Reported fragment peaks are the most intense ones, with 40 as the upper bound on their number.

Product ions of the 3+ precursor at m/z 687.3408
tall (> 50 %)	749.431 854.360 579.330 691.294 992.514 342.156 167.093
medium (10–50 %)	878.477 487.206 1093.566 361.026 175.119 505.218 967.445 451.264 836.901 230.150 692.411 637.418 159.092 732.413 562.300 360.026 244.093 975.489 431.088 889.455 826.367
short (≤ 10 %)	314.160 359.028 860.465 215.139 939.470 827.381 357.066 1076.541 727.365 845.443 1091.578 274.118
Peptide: [+57.0215]-HFYWYLTNEGIQYLR (confidence 0.45); H[+57.0215]FYWYLTNEGIQYLR (confidence 0.30)
Localization is not certain.
Assignments (top candidate):
mz,ion
175.12,y1
451.26,y3
579.33,y4
692.41,y5
749.43,y6
878.48,y7
992.51,y8
1093.57,y9
342.16,b2
505.22,b3
691.29,b4
854.36,b5
967.45,b6
562.30,y4-NH3
732.41,y6-NH3
860.47,y7-H2O
975.49,y8-NH3
1076.54,y9-NH3
487.21,b3-H2O
167.09,a1
314.16,a2
826.37,a5
215.14,int(LT)
244.09,int(NE)
159.09,imm. W

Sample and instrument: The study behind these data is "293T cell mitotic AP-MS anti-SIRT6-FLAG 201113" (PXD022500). Sample: Homo sapiens. The study asks how SIRT6 and the anaphase-promoting complex (APC/C) regulate each other during mitosis. HEK293T cells stably expressing FLAG-tagged SIRT6 or an empty vector were arrested in mitosis with paclitaxel, and anti-FLAG immunoprecipitates were analysed by affinity purification mass spectrometry to find SIRT6 interaction partners. Paclitaxel-arrested 293T cells lysed, anti-FLAG immunoprecipitation, SDS-PAGE, in-gel tryptic digestion; nano-LC C18 120 min gradient, Q Exactive HF-X DDA, ion trap CID MS/MS; Sequest HT/Proteome Discoverer and SAINT scoring. Sample conditions: strain: HEK293T; material: cells; treatment: paclitaxel (mitotic arrest); time: mitosis; medium: DMEM with 10% fetal bovine serum; extract: anti-FLAG immunoprecipitation, in-gel digest. The proteins underwent trypsin digestion. Method used for fragmentation: HCD.